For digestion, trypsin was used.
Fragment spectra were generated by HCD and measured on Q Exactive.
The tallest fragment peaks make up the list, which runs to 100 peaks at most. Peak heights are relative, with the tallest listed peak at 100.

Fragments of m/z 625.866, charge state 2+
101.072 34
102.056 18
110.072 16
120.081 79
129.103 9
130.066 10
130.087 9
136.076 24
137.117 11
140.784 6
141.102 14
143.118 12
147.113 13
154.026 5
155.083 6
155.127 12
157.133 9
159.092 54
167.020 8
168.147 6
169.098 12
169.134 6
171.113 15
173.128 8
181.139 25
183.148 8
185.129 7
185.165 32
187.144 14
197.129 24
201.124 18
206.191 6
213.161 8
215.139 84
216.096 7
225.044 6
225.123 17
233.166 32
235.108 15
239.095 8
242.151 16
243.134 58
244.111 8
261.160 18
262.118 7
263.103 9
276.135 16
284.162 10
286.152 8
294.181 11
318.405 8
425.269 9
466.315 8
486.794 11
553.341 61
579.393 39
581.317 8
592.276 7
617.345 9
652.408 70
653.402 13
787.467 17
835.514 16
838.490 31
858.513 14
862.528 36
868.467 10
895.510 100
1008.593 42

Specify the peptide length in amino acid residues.
11 residues in total.

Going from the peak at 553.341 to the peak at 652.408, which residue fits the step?
The residue matching the gap of 99.067 is valine (V), residue mass 99.068.

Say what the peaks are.
| m/z | ion |
|---|---|
| 181.139 | y1 |
| 553.341 | y5 |
| 652.408 | y6 |
| 838.490 | y7 |
| 895.510 | y8 |
| 1008.593 | y9 |
| 243.134 | b2 |
| 225.123 | b2-H2O |
| 102.056 | a1 |
| 215.139 | a2 |
| 143.118 | int(LG-CO) |
| 157.133 | int(LA-CO) |
| 171.113 | int(LG) |
| 185.129 | int(LA) |
| 159.092 | Imm-W |

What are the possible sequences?
ELLGWVSTLAR(+6.02) - 99%

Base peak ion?
m/z 895.510, ion y8, the last 8 residues (GWVSTLAR), charge 1+.